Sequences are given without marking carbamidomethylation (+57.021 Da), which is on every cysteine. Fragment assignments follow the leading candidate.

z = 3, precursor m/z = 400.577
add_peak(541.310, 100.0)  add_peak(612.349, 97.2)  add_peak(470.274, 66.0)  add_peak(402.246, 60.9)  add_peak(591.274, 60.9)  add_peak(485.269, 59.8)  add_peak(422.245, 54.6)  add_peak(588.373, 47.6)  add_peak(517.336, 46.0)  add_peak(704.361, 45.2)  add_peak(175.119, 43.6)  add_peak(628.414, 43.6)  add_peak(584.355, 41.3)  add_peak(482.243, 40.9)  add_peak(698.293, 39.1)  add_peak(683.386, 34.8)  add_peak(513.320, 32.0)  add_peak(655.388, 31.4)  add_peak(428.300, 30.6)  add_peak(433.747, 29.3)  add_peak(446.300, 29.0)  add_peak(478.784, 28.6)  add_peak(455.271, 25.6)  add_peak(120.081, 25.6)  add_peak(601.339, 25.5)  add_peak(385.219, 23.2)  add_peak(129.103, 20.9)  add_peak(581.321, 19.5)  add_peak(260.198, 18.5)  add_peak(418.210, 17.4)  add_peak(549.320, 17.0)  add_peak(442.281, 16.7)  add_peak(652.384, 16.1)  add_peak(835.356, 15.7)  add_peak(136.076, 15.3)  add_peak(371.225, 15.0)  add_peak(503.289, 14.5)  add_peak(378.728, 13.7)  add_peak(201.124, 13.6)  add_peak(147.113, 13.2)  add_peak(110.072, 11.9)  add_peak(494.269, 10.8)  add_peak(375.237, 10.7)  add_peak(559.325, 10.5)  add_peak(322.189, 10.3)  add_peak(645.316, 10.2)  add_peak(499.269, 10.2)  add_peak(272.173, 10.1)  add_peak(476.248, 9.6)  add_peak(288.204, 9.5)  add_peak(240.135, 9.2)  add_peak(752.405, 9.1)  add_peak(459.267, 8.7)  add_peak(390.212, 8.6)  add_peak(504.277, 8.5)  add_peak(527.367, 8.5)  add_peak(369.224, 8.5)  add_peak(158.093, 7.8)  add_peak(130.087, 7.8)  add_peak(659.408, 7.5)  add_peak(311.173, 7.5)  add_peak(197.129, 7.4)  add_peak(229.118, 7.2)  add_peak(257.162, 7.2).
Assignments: y1 +K at 147.113; y2 +L at 260.198; y4 +SV at 446.300; y5 +A at 517.336; y6 +A at 588.373; y7 +A at 659.408; b4 at 470.274; b5 +A at 541.310; b6 +A at 612.349; b7 +A at 683.386; y1-H2O at 129.103; y1-NH3 at 130.087; a4 at 442.281; a6 at 584.355; a7 at 655.388
Candidate: LRAEAAAASVLK - 0.99
Monoisotopic mass: 1198.7034 Da
Share of listed intensity explained: 36%
Bond coverage: 7 of 11
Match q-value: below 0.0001
From protein: SPFH domain / Band 7 family domain-containing protein (BN1205_052940, B9QHD7)
Position in protein: 349-360
Taxon: Toxoplasma gondii

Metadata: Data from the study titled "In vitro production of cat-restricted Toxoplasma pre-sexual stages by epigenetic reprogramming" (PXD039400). Organisms in this study: Homo sapiens and Toxoplasma gondii RH. Sample details: strain: RH AP2XII-1 mAID / AP2XI-2 mAID; material: infected human foreskin fibroblast cells; genotype: AP2XII-1 and AP2XI-2 conditional double knockdown (auxin-inducible degron); treatment: indole-3-acetic acid (AP2 depletion); time: 48 h; medium: DMEM with 10% fetal bovine serum. Protease for the digest: trypsin. The instrument was Q Exactive HF.